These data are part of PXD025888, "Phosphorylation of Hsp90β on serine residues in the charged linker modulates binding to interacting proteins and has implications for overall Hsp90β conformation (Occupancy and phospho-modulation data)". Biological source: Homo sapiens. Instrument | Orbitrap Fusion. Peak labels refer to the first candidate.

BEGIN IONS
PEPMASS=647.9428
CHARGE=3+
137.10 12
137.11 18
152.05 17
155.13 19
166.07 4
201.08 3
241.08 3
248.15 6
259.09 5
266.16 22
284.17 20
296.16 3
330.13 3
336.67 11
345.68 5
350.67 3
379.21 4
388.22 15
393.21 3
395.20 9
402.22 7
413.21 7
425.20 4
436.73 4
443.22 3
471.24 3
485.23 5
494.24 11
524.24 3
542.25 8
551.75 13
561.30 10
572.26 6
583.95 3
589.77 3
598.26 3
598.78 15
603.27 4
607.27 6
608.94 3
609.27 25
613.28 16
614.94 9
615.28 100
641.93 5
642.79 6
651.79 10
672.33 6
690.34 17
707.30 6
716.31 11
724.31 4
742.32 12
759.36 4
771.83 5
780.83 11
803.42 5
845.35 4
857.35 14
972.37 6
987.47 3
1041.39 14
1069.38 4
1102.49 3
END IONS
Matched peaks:
mz,ion
155.13,y1 +K(+8)
284.17,y2 +E
413.21,y3 +E
542.25,y4 +E
613.28,y5 +A
742.32,y6 +E
857.35,y7 +D
972.37,y8 +D
296.16,b2 +ER(+10)
425.20,b3 +E
561.30,b4 +K(+8)
690.34,b5 +E
345.68,b5²⁺
803.42,b6 +I
402.22,b6²⁺
137.11,y1-H2O
266.16,y2-H2O
395.20,y3-H2O
524.24,y4-H2O
724.31,y6-H2O
1041.39,y9-H3PO4
672.33,b5-H2O
336.67,b5-H2O²⁺
393.21,b6-H2O²⁺
436.73,b7-H3PO4²⁺
987.47,b8-H3PO4
494.24,b8-H3PO4²⁺
1102.49,b9-H3PO4
551.75,b9-H3PO4²⁺
651.79,b11-H3PO4²⁺
716.31,b12-H3PO4²⁺
780.83,b13-H3PO4²⁺
845.35,b14-H3PO4²⁺
615.28,precursor-H3PO4³⁺
641.93,precursor-H2O³⁺
201.08,internal EA
241.08,internal EE-H2O
259.09,internal EE
330.13,internal EAE
Best hit: ER(+10)EK(+8)EIS(ph)DDEAEEEK(+8) (secure)
PTMs: a heavy SILAC label on R2, a heavy SILAC label on K4, phosphorylation on S7 and a heavy SILAC label on K15 | Formula: C55[13C]18H119N12[15N]8O38P | Calculated mass: 1940.8098 Da | Species: Homo sapiens